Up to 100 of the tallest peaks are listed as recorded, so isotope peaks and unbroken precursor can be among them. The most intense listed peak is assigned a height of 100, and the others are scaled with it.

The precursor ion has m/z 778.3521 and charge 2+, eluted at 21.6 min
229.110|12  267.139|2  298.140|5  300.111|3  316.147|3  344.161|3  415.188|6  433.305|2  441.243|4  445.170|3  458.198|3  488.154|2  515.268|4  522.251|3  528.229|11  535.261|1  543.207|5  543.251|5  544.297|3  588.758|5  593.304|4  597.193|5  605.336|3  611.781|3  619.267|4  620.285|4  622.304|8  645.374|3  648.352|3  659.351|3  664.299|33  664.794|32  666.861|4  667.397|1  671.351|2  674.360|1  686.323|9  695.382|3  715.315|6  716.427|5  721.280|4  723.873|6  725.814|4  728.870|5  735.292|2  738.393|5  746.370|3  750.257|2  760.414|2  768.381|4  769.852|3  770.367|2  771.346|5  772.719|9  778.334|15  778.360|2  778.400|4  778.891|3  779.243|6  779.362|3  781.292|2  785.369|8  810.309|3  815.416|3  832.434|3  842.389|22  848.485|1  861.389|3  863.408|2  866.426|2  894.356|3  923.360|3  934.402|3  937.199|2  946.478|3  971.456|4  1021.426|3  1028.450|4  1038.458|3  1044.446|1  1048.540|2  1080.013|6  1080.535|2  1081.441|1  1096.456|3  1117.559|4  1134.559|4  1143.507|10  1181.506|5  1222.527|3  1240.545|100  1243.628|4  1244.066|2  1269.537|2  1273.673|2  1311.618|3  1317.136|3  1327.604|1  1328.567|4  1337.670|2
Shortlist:
#1 DISPDWGYSSEATK | 99%
Molecular formula: C68H98N16O26; Calculated monoisotopic mass: 1554.6838 Da; Error: +3.7 ppm; Matched intensity: 40%; Bond coverage: 8 of 13; Order taken from the database: D1-I2, S10-K14
Identified fragments:
298.140  b3-H2O
316.147  b3
528.229  b5
611.781  y11-H2O(2+)
622.304  y6
664.299  y12(2+)
771.346  b7
785.369  y7
842.389  y8
934.402  b8
1021.426  b9
1028.450  y9
1143.507  y10
1222.527  y11-H2O
1240.545  y11
1327.604  y12

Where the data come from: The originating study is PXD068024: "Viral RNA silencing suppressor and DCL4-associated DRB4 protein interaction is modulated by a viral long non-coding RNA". Organism of origin: Nicotiana benthamiana. The sample: material: leaf; treatment: TurboID-EYFP-p14 (bait); extract: streptavidin enrichment of biotinylated proteins; dose: 200 µM biotin; time: 40 h post-infiltration plus 6 h biotin; method: timsTOF Pro 2, DDA. The protein sample was treated with trypsin for digestion.